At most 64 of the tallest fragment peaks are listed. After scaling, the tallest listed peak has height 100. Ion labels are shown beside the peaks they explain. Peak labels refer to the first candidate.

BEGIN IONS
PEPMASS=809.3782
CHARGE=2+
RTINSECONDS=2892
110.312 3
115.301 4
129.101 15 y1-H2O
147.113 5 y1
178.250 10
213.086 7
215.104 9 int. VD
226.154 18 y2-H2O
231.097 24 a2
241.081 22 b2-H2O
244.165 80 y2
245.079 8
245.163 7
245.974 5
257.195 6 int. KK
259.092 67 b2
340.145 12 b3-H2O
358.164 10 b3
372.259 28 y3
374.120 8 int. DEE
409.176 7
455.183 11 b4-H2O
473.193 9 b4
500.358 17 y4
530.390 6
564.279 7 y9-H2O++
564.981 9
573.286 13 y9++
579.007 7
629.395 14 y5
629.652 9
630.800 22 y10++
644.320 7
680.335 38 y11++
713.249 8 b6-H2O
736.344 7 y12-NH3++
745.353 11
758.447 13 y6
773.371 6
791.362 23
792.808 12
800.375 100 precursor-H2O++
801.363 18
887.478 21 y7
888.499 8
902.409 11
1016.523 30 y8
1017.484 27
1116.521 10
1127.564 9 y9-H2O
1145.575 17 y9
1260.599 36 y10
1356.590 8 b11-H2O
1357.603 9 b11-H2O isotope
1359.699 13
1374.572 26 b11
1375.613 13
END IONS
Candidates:
1. EEVDEEEEEKKPK (prob. 99%)
PTMs: none
Formula: C67H108N16O30
Share of listed intensity explained: 75%
Cleavages seen: 11 of 12
Precursor neutral mass: 1616.742 Da
Specificity: one end was not made by the enzyme
Residues the ladder does not order: none

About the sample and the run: Sample conditions: organism: Saccharomyces cerevisiae. The peptides result from digestion with trypsin. The spectra were recorded with HCD fragmentation.